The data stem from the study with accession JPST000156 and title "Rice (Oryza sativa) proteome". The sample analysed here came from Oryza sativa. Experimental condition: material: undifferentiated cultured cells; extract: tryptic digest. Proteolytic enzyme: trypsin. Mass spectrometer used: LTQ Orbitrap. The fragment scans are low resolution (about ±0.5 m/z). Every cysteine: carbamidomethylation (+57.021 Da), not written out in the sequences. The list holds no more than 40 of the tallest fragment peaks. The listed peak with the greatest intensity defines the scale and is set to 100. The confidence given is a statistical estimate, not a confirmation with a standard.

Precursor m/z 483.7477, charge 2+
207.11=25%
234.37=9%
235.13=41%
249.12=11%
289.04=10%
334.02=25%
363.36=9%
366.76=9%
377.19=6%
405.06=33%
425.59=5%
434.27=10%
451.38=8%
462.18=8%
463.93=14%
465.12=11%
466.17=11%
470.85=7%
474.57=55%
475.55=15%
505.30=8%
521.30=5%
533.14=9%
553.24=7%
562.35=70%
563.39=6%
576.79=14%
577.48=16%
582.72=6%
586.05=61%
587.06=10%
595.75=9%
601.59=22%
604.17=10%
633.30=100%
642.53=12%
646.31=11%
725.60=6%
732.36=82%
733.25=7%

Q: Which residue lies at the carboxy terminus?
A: K, lysine.

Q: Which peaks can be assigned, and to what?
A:
207.11,a2
235.13,b2
334.02,b3
363.36,y3
366.76,y8++
377.19,a4
405.06,b4
434.27,y4
462.18,b5
474.57,parent-H2O++
505.30,y5
533.14,b6
562.35,y6
563.39,y6 isotope
604.17,b7
633.30,y7
732.36,y8

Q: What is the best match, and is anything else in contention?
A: AYVAGAAESK
Probability correct: 99%
Other candidates: n/a

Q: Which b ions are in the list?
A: b2, b3, b4, b5, b6 and b7.